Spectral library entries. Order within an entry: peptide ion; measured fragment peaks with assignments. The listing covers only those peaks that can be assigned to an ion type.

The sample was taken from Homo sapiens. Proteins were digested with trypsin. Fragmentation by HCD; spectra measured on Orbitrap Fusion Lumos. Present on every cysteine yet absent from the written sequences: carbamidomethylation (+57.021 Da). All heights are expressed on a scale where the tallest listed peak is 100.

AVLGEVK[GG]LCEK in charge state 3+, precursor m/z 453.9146
> [143.12, 100] "a2"
> [171.11, 52] "b2"
> [791.41, 42] "y5"
> [549.27, 41] "y4"
> [436.19, 29] "y3"
> [1076.54, 26] "y8"
> [890.48, 22] "y6"
> [300.16, 21] "internal LGE"
> [185.16, 18] "internal VL-CO"
> [187.07, 15] "internal GE"
> [129.10, 13] "y1-H2O"
> [147.11, 13] "y1"
> [258.14, 12] "y2-H2O"
> [1019.52, 11] "y7"
> [445.74, 10] "y6^2"
> [510.27, 7] "y7^2"
> [276.16, 7] "y2"
> [130.09, 6] "y1-NH3"
> [159.08, 6] "internal GE-CO"
> [286.14, 5] "internal GEV"
> [516.26, 5] "internal K[GG]LC"
> [595.31, 5] "y9^2"
> [528.28, 5] "internal GEVK[GG]"
> [501.26, 4] "y7-H2O^2"
> [213.16, 4] "internal VL"
> [356.23, 4] "internal K[GG]L"
> [399.22, 4] "internal VLGE"
> [342.22, 3] "internal VK[GG]"
> [290.08, 3] "internal CE"
> [471.26, 3] "internal EVK[GG]"
> [1058.53, 3] "y8-H2O"
How sure: 99%

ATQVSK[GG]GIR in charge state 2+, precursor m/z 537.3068
> [674.40, 100] "y5"
> [773.46, 85] "y6"
> [901.52, 43] "y7"
> [442.26, 35] "y7-H2O^2"
> [442.76, 31] "y7-NH3^2"
> [345.23, 28] "y3"
> [283.14, 24] "b3-H2O"
> [301.15, 18] "b3"
> [155.08, 18] "b2-H2O"
> [175.12, 16] "y1"
> [173.09, 15] "b2"
> [145.10, 13] "a2"
> [884.49, 13] "y7-NH3"
> [587.36, 12] "y4"
> [230.11, 10] "internal TQ"
> [501.79, 10] "y8^2"
> [528.80, 10] "p-NH3^2"
> [212.10, 8] "internal TQ-H2O"
> [528.30, 7] "p-H2O^2"
> [337.70, 6] "y5^2"
> [329.18, 4] "internal TQV"
How sure: 99%

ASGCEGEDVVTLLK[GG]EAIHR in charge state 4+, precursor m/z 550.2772
> [597.85, 100] "y9^2"
> [647.39, 72] "y10^2"
> [806.26, 47] "b8"
> [547.33, 38] "y8^2"
> [625.34, 33] "y5"
> [867.48, 31] "y6"
> [980.57, 26] "y7"
> [175.12, 25] "y1"
> [312.18, 25] "y2"
> [754.43, 25] "y12^2"
> [905.33, 21] "b9"
> [434.24, 16] "y6^2"
> [187.14, 15] "internal TL-CO"
> [496.30, 15] "y4"
> [696.92, 14] "y11^2"
> [912.49, 12] "y15^2 iso1"
> [788.25, 11] "b8-H2O"
> [638.39, 10] "y10-H2O^2"
> [215.14, 10] "internal TL"
> [847.47, 10] "y14^2"
> [1194.69, 10] "y9"
> [911.99, 9] "y15^2"
> [505.17, 8] "b5"
> [425.26, 8] "y3"
> [159.08, 7] "b2"
> [201.12, 7] "internal VT"
> [173.13, 7] "internal VT-CO"
> [1093.65, 7] "y8"
> [218.06, 7] "internal GC"
> [589.34, 6] "y9-NH3^2"
> [376.13, 6] "b4"
How sure: 99%